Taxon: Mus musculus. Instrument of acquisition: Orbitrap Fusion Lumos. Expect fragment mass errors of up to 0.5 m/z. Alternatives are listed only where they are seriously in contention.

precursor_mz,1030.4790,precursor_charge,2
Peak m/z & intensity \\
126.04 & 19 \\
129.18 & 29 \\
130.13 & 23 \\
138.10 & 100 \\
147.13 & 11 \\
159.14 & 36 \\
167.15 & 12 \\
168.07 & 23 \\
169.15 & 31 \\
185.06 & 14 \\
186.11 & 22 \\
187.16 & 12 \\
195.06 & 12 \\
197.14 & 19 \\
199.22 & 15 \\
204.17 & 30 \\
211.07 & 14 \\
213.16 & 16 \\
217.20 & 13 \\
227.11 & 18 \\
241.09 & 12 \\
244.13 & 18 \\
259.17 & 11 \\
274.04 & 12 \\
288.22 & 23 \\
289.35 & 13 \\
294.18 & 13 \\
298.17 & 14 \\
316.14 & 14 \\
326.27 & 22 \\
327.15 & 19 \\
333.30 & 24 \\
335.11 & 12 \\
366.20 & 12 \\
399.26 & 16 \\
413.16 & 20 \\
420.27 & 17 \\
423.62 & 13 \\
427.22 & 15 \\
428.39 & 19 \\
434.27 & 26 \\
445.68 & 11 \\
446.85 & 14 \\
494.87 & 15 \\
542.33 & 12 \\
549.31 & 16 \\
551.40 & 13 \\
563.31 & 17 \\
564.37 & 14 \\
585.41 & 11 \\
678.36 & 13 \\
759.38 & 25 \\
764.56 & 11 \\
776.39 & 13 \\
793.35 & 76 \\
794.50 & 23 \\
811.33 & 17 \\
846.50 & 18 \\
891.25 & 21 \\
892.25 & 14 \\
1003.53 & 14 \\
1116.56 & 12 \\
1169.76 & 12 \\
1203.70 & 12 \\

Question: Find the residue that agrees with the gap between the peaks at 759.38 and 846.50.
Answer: It works out to 87.12, which fits serine (S) (residue mass 87.03).

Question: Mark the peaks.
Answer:
mz,ion
793.35,b(7)-H3PO4
159.14,immonium W
129.18,y(1)-H2O
434.27,y(3)
759.38,y(6)
333.30,y(2) or b(3)-H2O
794.50,b(7)-H3PO4+i
891.25,b(7)
846.50,y(7)
420.27,b(4)-H3PO4
563.31,y(4)
549.31,b(5)-H3PO4
892.25,b(7)+i
1003.53,b(9)-H3PO4
294.18,b(2)
678.36,b(6)-H3PO4
776.39,b(6)
1169.76,y(10)
1116.56,b(10)-H3PO4
1203.70,b(11)-H3PO4
445.68,b(8)-H3PO4²⁺
585.41,y(10)²⁺
147.13,y(1)

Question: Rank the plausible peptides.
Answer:
1) HRGS(+79.97)EEDPLLSPVETWK	0.99

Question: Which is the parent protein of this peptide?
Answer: Rho GTPase-activating protein 5 (Arhgap5, P97393), residues 1193 to 1209.

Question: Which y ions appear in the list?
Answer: y1, y3, y4, y6, y7 and y10.